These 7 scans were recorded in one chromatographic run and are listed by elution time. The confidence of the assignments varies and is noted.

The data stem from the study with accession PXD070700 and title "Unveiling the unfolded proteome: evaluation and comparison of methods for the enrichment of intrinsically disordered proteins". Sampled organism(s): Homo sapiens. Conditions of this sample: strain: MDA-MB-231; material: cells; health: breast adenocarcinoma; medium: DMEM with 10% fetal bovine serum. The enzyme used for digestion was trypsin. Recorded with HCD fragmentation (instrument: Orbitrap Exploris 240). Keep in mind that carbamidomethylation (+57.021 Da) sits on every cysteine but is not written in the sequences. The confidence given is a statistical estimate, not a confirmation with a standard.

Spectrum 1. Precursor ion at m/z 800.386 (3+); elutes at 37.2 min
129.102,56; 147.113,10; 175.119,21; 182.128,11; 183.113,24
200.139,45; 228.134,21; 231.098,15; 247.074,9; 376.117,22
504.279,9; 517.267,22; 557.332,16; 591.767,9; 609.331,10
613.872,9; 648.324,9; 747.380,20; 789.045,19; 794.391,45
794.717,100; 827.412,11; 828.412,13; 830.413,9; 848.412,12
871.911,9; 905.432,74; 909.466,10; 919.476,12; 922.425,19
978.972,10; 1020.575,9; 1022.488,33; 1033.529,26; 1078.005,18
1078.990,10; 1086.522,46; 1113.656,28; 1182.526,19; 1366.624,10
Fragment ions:
- y1, 175.12
- y4, 504.28
- y7, 848.41
- y8, 905.43
- y9, 1033.53
- y9²⁺, 517.27
- y11²⁺, 609.33
- y15²⁺, 871.91
- y16²⁺, 922.43
- y17²⁺, 978.97
- y18²⁺, 1022.49
- y19²⁺, 1086.52
- b2, 228.13
- b10, 1182.53
- b12, 1366.62
- y7-H2O, 830.41
- y19-NH3²⁺, 1078.01
- a2, 200.14
- prec-H2O³⁺, 794.39
- prec-NH3³⁺, 794.72
Potential peptides: {"QVQSLTCEVDALKGTNESLER and a sodium ion in place of a proton (+21.982 Da), position not fixed by the fragments": "fairly high, 90%"}
Observed mass: 2398.136 Da

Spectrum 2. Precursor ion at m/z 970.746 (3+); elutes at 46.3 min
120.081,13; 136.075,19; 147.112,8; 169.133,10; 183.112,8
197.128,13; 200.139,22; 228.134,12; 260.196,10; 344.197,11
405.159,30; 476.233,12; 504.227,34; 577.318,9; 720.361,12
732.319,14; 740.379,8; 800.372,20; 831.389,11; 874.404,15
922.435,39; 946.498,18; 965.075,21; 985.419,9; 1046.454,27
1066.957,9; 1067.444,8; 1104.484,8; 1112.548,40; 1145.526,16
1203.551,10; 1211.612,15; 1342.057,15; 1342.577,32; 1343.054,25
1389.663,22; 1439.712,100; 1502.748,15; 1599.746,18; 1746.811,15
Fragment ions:
- y7, 874.40
- y9, 1046.45
- y10, 1145.53
- y18²⁺, 985.42
- y19²⁺, 1066.96
- y23²⁺, 1342.06
- b2, 228.13
- y12-NH3, 1342.58
- a2, 200.14
- prec-NH3³⁺, 965.08
- Imm-Y, 136.08
Potential peptides: {"QVYEEEYGSSLEDDVVGDTSGYYQR + a sodium ion in place of a proton (+21.982 Da) (site open)": "low, 40%"}
Observed mass: 2909.216 Da

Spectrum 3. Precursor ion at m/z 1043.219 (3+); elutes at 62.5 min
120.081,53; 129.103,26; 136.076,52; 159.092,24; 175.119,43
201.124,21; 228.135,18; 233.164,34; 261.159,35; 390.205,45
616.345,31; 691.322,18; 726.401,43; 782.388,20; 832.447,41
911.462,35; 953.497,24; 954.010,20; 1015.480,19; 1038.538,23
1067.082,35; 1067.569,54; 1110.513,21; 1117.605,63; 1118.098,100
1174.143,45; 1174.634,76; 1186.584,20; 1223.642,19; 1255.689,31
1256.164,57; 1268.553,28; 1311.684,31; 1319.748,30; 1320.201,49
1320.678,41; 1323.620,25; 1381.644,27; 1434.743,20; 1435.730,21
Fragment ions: no ion series assigned
Potential peptides: no reliable match
Observed mass: 3126.635 Da

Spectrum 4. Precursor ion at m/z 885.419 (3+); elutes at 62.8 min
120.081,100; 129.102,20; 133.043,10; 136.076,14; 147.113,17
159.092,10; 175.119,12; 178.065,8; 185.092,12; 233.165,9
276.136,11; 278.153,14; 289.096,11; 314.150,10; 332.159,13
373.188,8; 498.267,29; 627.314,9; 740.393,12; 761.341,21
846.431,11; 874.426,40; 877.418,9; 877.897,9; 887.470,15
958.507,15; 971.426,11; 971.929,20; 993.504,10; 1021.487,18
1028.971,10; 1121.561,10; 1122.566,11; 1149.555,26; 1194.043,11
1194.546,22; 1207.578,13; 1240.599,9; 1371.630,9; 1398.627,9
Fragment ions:
- y1, 147.11
- y8, 1021.49
- y9, 1149.56
- y1-H2O, 129.10
- y14-H2O²⁺, 877.90
- Imm-Y, 136.08
Potential peptides: {"EAYKTLSSLYSEMQKM[Oxidation]NELENK at M+2": "very low, 35%", "EAYKTLSSLYSEMQKM[Oxidation]NELEN[Deamidated]K at M+1": "very low, 10%", "EAYKTLSSLYSEMQ[Deamidated]KM[Oxidation]NELENK at M+1": "very low, 5%"}
A deamidated peptide is hard to tell from a heavier isotope of the unmodified one.
Observed mass: 2653.235 Da (M+2 peak)

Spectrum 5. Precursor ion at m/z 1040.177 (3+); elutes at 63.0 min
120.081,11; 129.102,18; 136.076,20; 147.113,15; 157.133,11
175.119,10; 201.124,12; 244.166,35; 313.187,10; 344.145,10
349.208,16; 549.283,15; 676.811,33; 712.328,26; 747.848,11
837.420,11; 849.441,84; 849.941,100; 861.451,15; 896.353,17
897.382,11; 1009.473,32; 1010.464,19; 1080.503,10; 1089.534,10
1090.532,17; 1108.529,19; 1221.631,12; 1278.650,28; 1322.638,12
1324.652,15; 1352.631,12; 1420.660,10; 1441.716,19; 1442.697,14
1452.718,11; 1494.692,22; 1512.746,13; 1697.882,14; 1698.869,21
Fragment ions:
- y1, 147.11
- y3, 349.21
- y8, 861.45
- y10, 1090.53
- y16, 1698.87
- y16²⁺, 849.94
- b3, 313.19
- b13, 1420.66
- y1-H2O, 129.10
- a2, 157.13
- Imm-Y, 136.08
Potential peptides: {"AIQPDAGYYNDLVPPIGMLN[Deamidated]NPMNAVTTK": "very low, 20%", "AIQPDAGYYN[Deamidated]DLVPPIGMLNNPMNAVTTK": "very low, 15%", "AIQPDAGYYNDLVPPIGMLNN[Deamidated]PMNAVTTK": "very low, 10%", "AIQPDAGYYNDLVPPIGMLNNPMNAVTTK at M+1": "very low, 10%"}
Observed mass: 3117.509 Da

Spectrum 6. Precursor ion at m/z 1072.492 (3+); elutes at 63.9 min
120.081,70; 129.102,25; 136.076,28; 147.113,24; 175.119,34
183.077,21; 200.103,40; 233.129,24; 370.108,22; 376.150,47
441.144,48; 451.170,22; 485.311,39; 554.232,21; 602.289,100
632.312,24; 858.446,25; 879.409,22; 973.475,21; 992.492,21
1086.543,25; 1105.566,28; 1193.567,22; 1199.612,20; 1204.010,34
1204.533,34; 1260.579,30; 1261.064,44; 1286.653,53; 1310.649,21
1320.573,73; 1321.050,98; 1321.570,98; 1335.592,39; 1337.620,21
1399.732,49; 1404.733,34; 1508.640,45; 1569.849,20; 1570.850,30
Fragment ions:
- y1, 175.12
- y5, 602.29
- y11, 1335.59
- y21²⁺, 1204.01
- y22²⁺, 1260.58
- b12, 1310.65
- Imm-F, 120.08
Potential peptides: {"STFFNVLTNSQASAENFPFCTIDPNESR + a sodium ion in place of a proton (+21.982 Da) (site open)": "low, 40%", "EAPGPLEGAGEAGGEEADEKPPQFVCRECK at M+1": "very low, 10%"}
The evidence is split between these peptides.
Observed mass: 3214.454 Da

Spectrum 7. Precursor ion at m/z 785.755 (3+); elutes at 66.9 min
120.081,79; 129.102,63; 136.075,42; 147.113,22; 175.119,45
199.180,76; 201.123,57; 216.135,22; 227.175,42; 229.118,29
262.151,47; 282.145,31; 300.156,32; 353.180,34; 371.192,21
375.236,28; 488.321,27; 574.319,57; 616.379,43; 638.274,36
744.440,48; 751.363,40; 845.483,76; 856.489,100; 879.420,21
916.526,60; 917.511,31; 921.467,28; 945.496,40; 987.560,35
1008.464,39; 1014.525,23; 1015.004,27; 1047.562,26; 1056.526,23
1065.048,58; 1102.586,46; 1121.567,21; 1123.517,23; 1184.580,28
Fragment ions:
- y1, 147.11
- y6, 574.32
- y10, 945.50
- y17²⁺, 921.47
- y19²⁺, 1014.53
- y20²⁺, 1065.05
- b2, 227.18
- b10, 1184.58
- y1-H2O, 129.10
- y2-NH3, 201.12
- y20-NH3²⁺, 1056.53
- a2, 199.18
- Imm-Y, 136.08
Potential peptides: {"ILTSVDQYLELIGNSLPGTTAK with a sodium ion in place of a proton (+21.982 Da) (unlocalised)": "low, 40%"}
Observed mass: 2354.243 Da